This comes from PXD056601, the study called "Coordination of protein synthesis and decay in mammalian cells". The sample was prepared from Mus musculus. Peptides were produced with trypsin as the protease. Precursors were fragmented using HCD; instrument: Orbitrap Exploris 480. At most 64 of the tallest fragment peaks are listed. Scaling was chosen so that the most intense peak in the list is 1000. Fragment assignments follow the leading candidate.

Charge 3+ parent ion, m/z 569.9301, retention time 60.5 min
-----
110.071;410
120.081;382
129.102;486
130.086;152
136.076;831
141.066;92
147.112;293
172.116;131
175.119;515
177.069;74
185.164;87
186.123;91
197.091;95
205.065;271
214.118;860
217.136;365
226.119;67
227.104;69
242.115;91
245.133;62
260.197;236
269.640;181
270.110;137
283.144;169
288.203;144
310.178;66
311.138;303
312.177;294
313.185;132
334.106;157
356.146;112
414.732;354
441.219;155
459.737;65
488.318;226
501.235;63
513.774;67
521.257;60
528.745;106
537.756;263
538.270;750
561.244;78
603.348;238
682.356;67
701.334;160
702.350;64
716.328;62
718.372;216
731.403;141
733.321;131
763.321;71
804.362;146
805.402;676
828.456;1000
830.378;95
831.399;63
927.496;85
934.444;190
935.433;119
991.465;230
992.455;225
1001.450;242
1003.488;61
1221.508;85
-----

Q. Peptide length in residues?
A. A total of 13 residues.

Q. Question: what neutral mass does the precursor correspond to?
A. 1706.768 Da, which is the difference m/z − 1.00728 multiplied by 3.

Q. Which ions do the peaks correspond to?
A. y1 175.119 | y2 312.177 | y3 441.219 | y4 538.270 | y4(2+) 269.640 | y5 701.334 | y6 830.378 | y9 1221.508 | b2 245.133 | a2 217.136 | imm H 110.071 | imm F 120.081 | imm Y 136.076

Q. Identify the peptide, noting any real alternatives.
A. MINKDFEEYPEHR
Assignment confidence: 99%
Next best: nothing close

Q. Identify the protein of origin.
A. Exportin-1 (Xpo1, Q6P5F9), residues 833 to 845.